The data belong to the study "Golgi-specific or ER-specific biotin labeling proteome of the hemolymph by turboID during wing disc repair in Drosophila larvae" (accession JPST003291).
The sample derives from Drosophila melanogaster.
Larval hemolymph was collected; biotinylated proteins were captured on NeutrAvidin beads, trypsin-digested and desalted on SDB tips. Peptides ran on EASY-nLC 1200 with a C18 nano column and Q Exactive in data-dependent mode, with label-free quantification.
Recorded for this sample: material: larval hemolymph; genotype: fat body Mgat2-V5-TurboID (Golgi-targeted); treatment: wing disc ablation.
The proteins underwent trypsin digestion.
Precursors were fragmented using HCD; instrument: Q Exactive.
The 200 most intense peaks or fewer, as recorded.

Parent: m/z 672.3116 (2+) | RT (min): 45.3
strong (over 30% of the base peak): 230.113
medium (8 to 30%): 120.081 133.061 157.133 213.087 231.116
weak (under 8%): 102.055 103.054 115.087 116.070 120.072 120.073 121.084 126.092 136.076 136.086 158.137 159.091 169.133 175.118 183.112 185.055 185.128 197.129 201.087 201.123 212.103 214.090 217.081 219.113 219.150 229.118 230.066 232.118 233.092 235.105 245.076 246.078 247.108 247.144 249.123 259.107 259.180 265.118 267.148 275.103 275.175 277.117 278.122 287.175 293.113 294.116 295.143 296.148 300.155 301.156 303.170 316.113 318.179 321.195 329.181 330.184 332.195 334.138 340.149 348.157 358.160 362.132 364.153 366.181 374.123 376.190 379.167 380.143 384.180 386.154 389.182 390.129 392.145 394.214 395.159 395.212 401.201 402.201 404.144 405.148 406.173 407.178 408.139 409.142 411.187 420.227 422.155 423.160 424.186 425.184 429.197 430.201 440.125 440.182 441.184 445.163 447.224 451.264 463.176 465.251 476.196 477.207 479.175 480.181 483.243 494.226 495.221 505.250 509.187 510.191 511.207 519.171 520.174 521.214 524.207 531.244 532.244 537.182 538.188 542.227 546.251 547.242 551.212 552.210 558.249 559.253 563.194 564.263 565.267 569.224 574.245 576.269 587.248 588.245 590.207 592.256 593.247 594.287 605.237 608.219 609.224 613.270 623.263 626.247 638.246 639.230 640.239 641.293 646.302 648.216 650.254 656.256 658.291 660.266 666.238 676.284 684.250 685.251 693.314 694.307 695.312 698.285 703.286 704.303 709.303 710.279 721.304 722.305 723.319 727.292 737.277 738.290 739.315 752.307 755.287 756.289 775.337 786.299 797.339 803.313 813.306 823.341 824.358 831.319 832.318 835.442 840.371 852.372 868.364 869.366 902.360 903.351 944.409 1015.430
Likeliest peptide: AIDEYEFFVPN
Probability correct: 0.99
PTMs: none | Molecular formula: C64H86N12O20 | Theoretical neutral mass: 1342.6081 Da | Mass error: +0.4 ppm | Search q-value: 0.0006 | Source protein: Larval serum protein 1 beta chain (Lsp1beta, P11996) | Taxon: Drosophila melanogaster | Precursor neutral mass: 1342.609 Da | Cleavage: one end was not made by the enzyme
Peak annotations:
102.055  Imm-E
120.081  Imm-F
121.084  Imm-F 13C
133.061  y1
136.076  Imm-Y
157.133  a2
158.137  a2 13C
169.133  internal-VP-CO
185.128  b2
197.129  internal-VP
201.123  internal-ID-CO
212.103  y2-H2O
213.087  y2-NH3
214.090  y2-NH3 13C
217.081  internal-DE-CO
219.150  internal-FV-CO
229.118  internal-ID
230.113  y2
231.116  y2 13C
232.118  y2 13C2
245.076  internal-DE
246.078  internal-DE 13C
247.144  internal-FV
249.123  internal-EF-CO
259.107  internal-EF-H2O
265.118  internal-EY-CO
267.148  internal-FF-CO
275.103  internal-EY-H2O
277.117  internal-EF
278.122  internal-EF 13C
293.113  internal-EY
294.116  internal-EY 13C
295.143  internal-FF
296.148  internal-FF 13C
300.155  b3
301.156  b3 13C
329.181  y3
330.184  y3 13C
340.149  internal-IDE-H2O
358.160  internal-IDE
390.129  internal-DEY-H2O
394.214  internal-FFV
401.201  a4
404.144  internal-EYE-H2O
405.148  internal-EYE-H2O 13C
406.173  internal-EFF-H2O
407.178  internal-EFF-H2O 13C
408.139  internal-DEY
409.142  internal-DEY 13C
411.187  b4-H2O
422.155  internal-EYE
423.160  internal-EYE 13C
424.186  internal-EFF
429.197  b4
430.201  b4 13C
440.182  internal-YEF
441.184  internal-YEF 13C
537.182  internal-DEYE
538.188  internal-DEYE 13C
564.263  a5
565.267  a5 13C
569.224  internal-EYEF
574.245  b5-H2O
587.248  internal-YEFF
592.256  b5
703.286  b6-H2O
721.304  b6
722.305  b6 13C
840.371  a7
868.364  b7
869.366  b7 13C
1015.430  b8